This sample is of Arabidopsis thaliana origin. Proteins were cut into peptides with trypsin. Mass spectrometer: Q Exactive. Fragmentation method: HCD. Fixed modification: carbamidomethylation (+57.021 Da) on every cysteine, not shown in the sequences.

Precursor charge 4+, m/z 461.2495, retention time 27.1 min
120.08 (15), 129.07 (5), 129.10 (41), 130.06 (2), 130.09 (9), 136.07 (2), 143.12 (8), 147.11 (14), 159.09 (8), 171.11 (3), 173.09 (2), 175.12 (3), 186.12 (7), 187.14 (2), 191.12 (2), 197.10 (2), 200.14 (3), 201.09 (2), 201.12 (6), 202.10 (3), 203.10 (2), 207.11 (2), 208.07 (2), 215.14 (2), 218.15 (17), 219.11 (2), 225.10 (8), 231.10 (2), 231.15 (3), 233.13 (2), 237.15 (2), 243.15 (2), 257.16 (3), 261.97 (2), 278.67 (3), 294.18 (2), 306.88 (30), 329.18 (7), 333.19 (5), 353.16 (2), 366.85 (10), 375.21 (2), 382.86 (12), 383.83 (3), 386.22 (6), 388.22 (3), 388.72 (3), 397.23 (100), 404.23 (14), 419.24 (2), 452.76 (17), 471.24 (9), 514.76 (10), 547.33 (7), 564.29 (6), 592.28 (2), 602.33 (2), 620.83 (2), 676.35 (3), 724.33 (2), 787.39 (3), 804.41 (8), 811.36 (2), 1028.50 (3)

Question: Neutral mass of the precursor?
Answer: 1840.969 Da [(m/z − 1.00728) × 4].

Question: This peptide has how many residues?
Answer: A total of 17 residues.

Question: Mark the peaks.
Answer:
129.10  y1-H2O
218.15  y2
120.08  b3-H2O 2+
404.23  b4
147.11  y1
514.76  y9 2+
471.24  y8 2+
130.09  y1-NH3
804.41  y7
329.18  y3-H2O
201.12  y2-NH3
564.29  y10 2+
386.22  b4-H2O
333.19  internal-GKF
129.07  b2
257.16  b3
787.39  y7-NH3
1028.50  y9
200.14  y2-H2O
676.35  y6
620.83  y11 2+
353.16  internal-SHQ
602.33  b6

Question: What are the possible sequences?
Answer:
1) AGKFPTLVSHQESLEAK [very strong]